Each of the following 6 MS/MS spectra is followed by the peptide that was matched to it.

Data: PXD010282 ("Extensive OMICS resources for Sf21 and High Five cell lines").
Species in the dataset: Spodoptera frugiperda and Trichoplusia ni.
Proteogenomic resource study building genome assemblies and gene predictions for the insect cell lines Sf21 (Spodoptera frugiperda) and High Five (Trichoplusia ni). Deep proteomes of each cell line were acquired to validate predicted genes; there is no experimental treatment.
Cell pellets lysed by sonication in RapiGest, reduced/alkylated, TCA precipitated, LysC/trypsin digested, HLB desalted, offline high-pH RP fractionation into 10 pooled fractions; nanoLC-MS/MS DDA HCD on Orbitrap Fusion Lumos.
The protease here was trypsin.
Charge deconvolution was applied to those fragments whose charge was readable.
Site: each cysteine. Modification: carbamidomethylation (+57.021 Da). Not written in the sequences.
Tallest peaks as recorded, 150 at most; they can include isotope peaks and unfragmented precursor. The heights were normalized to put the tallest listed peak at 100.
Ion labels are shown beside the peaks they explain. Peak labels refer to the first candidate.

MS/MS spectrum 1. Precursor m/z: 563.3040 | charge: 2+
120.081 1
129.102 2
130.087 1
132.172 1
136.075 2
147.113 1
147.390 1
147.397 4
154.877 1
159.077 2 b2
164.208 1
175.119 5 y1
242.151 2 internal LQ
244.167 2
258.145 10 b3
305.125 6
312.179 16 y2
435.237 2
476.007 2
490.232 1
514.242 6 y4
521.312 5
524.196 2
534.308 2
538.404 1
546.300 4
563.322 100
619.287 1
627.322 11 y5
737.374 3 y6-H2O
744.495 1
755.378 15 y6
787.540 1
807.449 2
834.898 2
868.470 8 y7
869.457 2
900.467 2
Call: TGVLQLSDHR
Assignment confidence: 99%
Also possible: none close
Calculated mass: 1124.5938 Da

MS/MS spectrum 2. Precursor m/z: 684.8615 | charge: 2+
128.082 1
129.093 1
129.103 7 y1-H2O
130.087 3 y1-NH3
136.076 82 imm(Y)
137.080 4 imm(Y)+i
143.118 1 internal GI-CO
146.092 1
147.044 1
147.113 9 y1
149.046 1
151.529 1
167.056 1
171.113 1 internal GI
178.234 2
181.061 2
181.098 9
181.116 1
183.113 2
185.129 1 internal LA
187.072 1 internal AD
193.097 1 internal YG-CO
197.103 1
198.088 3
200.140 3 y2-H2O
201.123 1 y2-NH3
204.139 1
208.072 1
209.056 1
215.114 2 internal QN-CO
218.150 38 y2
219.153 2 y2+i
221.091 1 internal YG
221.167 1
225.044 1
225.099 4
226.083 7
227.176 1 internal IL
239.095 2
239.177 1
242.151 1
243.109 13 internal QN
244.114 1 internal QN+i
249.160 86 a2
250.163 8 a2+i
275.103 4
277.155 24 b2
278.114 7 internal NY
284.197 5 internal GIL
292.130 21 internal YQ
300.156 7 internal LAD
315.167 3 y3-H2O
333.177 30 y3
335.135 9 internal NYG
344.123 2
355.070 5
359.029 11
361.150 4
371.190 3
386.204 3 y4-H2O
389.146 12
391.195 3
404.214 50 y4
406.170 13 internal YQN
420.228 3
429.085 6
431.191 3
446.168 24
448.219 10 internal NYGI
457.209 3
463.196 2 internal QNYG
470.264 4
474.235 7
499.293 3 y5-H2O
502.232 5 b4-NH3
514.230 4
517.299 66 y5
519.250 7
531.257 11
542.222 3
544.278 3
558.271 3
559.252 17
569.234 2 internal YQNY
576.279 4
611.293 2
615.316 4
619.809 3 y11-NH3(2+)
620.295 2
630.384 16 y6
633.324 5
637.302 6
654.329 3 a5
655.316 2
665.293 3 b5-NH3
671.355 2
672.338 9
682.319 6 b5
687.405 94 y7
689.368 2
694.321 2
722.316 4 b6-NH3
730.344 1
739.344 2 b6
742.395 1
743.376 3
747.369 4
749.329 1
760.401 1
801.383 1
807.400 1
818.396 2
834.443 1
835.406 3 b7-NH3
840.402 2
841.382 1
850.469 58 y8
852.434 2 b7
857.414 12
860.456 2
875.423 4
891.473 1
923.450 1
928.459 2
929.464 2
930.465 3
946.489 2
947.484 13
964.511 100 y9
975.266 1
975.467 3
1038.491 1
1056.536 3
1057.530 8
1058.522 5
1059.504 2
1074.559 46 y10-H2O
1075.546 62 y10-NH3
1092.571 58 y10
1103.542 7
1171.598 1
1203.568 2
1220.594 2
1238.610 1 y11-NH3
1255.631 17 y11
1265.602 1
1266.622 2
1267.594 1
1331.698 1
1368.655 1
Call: LYQNYGILADAK
Assignment confidence: 99%
Also possible: none close
Calculated mass: 1367.7085 Da

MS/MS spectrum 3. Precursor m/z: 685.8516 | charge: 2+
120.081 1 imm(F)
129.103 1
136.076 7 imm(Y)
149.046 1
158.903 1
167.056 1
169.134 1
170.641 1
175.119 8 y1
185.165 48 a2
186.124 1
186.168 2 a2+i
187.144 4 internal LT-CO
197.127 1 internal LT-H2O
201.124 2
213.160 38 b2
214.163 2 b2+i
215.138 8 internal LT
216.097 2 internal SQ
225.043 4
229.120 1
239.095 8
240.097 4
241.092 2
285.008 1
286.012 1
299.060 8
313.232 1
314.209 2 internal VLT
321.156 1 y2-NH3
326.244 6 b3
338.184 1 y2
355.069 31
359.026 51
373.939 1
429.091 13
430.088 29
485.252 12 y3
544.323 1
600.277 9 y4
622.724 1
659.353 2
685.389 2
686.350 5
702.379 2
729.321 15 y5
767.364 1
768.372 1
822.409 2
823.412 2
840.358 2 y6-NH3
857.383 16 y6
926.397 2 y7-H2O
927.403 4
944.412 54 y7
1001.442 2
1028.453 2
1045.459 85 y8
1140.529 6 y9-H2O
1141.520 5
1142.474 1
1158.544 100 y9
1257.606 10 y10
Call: IVLTSQEDFYR
Assignment confidence: 99%
Also possible: none close
Calculated mass: 1369.6878 Da

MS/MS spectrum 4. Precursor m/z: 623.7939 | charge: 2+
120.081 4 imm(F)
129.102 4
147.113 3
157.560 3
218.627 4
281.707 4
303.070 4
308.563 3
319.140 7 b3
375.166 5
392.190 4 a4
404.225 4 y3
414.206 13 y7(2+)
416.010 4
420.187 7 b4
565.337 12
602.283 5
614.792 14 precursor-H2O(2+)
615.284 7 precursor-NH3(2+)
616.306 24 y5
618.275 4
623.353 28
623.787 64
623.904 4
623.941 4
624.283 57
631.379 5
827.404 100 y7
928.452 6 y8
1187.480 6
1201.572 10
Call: FGNTPNPDTQR
Assignment confidence: 90%
Also possible: none close
Calculated mass: 1245.5738 Da

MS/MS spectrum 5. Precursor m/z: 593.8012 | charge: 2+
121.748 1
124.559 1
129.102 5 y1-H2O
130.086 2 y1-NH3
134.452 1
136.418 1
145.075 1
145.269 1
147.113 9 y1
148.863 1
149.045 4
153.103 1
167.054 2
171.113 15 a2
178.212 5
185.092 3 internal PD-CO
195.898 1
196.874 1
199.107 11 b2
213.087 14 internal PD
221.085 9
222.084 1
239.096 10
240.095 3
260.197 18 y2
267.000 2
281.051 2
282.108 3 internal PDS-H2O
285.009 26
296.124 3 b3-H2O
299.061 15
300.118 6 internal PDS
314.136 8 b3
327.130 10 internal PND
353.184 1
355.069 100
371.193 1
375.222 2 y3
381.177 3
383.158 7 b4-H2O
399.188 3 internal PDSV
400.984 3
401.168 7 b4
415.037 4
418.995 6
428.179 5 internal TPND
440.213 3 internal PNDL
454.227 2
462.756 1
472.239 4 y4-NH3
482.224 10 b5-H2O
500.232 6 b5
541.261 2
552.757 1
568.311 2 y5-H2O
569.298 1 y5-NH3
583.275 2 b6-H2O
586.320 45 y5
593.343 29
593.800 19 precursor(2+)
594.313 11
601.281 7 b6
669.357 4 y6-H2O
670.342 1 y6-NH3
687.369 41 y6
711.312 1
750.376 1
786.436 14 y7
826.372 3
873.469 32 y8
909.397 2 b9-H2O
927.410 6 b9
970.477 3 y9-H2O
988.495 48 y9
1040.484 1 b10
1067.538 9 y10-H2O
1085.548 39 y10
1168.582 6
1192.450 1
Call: TPDSVTPNDLK
Assignment confidence: 99%
Also possible: none close
Calculated mass: 1185.5877 Da

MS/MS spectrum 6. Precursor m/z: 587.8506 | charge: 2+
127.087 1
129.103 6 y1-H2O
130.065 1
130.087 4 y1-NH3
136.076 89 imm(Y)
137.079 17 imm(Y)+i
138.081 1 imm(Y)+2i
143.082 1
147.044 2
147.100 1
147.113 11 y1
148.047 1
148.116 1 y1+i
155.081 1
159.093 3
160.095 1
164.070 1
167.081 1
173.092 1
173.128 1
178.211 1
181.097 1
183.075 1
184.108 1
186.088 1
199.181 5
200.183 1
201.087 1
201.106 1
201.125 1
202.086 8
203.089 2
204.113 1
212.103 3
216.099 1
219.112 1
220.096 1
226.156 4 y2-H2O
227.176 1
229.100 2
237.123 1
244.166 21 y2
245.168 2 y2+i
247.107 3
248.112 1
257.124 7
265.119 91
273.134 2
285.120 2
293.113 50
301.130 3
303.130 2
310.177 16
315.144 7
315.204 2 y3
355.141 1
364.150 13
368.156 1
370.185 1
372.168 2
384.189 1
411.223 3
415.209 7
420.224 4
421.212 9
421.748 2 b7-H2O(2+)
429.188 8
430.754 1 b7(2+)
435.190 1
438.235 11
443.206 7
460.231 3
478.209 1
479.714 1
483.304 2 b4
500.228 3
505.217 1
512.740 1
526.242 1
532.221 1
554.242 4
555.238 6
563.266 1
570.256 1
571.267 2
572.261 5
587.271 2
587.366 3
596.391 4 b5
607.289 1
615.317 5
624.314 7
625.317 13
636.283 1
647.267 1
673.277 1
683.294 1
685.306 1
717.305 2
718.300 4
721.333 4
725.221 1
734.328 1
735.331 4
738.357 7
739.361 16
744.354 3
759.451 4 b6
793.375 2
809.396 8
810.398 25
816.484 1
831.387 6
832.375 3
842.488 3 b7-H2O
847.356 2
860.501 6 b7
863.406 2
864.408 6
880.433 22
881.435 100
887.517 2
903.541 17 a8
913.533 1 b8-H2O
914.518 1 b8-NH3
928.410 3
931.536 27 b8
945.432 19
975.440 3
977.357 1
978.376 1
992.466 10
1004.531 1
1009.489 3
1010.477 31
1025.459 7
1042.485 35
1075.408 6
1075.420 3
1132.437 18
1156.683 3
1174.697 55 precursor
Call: RINVLYTAPK
Assignment confidence: 99%
Also possible: none close
Calculated mass: 1173.6870 Da